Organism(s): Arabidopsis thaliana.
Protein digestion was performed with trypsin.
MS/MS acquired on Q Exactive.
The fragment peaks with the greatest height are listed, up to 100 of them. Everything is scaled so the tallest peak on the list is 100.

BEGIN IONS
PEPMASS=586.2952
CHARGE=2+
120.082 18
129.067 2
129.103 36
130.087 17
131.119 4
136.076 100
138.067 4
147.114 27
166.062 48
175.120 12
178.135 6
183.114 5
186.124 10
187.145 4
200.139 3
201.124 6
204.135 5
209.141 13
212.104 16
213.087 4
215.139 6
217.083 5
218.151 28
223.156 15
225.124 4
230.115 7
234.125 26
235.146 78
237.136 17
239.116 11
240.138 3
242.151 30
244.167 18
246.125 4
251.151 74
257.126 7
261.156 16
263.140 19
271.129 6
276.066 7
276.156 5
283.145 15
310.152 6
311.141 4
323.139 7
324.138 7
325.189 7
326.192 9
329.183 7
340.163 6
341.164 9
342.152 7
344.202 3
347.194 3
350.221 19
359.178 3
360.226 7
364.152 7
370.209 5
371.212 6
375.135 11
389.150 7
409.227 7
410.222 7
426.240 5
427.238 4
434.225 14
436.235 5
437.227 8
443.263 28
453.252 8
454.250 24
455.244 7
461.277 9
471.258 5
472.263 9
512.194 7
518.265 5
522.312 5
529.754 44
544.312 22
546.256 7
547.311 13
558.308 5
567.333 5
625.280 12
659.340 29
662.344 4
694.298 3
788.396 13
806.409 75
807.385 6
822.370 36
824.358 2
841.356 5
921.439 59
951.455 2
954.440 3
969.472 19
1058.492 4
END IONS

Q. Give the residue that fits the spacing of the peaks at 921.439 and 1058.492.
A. The residue mass of histidine (H) is 137.059, which matches the gap of 137.053.

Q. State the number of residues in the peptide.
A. A total of 10 residues.

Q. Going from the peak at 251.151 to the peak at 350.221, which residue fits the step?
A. Between the peaks lies a gap of 99.070, matching valine (V), for which the residue mass is 99.068.

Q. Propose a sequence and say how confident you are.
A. IHVC[Carbamidomethyl]DISEAK 99%

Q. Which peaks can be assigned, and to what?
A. y1-H2O at 129.103, y1-NH3 at 130.087, y1 at 147.114, y2-H2O at 200.139, y2-NH3 at 201.124, y2 at 218.151, a2 at 223.156, b2 at 251.151, y3-H2O at 329.183, y3 at 347.194, b3 at 350.221, int. VC[Carbamidomethyl]D at 375.135, int. C[Carbamidomethyl]DI at 389.150, y4 at 434.225, int. HVC[Carbamidomethyl]D at 512.194, y9^2 at 529.754, y5 at 547.311, b5 at 625.280, y6 at 662.344, b7-H2O at 807.385, y7 at 822.370, y8 at 921.439, b8 at 954.440, y9 at 1058.492